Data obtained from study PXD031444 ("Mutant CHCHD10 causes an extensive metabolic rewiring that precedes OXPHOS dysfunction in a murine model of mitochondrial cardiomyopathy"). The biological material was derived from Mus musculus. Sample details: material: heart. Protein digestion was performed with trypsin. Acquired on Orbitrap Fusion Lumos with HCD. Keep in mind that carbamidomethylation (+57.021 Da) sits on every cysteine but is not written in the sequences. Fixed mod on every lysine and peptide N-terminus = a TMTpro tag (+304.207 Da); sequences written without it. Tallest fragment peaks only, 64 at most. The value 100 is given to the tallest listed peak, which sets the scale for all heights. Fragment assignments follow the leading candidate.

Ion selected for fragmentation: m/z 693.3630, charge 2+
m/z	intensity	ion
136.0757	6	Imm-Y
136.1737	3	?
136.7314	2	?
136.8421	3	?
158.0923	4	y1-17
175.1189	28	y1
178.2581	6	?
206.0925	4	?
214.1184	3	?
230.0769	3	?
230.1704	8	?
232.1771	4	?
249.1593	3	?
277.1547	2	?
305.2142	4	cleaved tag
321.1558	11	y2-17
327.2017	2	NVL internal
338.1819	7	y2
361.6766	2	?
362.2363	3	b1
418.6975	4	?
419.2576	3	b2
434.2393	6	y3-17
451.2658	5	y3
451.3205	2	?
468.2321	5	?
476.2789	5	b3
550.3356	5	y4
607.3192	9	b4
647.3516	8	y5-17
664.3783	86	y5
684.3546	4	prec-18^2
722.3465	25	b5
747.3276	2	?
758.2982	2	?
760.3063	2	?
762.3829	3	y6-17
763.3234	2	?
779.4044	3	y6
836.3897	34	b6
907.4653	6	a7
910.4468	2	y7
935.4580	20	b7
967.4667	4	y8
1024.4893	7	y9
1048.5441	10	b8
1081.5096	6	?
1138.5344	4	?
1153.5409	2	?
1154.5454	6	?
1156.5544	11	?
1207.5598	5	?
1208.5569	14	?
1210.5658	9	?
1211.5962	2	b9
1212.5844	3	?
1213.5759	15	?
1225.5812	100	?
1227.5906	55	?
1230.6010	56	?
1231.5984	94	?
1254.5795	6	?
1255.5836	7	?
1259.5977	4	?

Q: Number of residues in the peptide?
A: It contains 10 residues.

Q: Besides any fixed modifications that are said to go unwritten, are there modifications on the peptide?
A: No, there is none to report.

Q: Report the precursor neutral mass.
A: First m/z − 1.00728, then × 2: 1384.711 Da.

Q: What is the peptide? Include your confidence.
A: GGGMDNVLYR
Match confidence: almost certain
Also possible: n/a